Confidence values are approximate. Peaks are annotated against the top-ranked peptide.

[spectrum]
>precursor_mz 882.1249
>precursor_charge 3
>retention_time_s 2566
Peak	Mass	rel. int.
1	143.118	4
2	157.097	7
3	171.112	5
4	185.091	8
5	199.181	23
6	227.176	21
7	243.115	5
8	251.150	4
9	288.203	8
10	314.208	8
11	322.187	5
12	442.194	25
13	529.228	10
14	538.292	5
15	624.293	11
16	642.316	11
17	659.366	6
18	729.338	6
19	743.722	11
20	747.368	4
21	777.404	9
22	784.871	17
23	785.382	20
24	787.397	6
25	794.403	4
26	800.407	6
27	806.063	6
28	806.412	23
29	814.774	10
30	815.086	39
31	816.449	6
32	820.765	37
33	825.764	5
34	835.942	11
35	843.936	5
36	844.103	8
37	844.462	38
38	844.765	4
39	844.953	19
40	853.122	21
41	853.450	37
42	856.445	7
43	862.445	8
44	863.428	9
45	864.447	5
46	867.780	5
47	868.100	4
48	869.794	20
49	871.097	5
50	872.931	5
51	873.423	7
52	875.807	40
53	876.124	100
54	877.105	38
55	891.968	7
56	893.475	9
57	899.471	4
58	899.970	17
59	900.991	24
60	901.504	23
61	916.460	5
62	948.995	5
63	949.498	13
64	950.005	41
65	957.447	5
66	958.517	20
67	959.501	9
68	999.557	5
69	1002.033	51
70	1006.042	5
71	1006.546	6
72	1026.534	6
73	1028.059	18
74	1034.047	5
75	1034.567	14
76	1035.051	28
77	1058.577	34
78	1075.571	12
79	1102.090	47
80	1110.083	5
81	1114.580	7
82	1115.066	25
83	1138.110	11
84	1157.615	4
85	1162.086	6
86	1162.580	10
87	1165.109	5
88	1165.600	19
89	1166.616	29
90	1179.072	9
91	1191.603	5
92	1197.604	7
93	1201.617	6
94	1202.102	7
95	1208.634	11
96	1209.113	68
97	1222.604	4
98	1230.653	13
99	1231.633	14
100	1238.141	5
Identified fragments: 157.097 = a2+, 185.091 = b2+, 322.187 = y2+, 442.194 = b4+, 529.228 = b5+, 624.293 = b6-H2O+, 642.316 = b6+, 659.366 = y11++, 729.338 = b7+, 747.368 = y6-H2O+, 820.765 = y22+++, 835.942 = y15-NH3++, 844.462 = y15++, 862.445 = y7+, 876.124 = precursor-H2O+++, 891.968 = b17++, 900.991 = y16++, 949.498 = y17-H2O++, 950.005 = y17-NH3++, 957.447 = b9+, 958.517 = y17++, 1002.033 = y18++, 1058.577 = y19++, 1102.090 = y20++, 1157.615 = y21-H2O++, 1162.086 = b22++, 1162.580 = b22++ 13C, 1166.616 = y21++, 1230.653 = y22++
Peptide candidates:
#1 SPQESLSDLGAIESLRVPGKEEFR, 90%
Modifications: none
Molecular formula: C114H186N32O40
Monoisotopic mass: 2643.3504 Da
Mass error: +0.9 ppm
Measured neutral mass: 2643.353 Da
Residues whose order the peaks leave open: S1-P2, G10-E13, S14-V17, P18-E22, F23-R24

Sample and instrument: Experimental condition: run type: standard. The fragmentation method was HCD. The peptides are synthetic standards.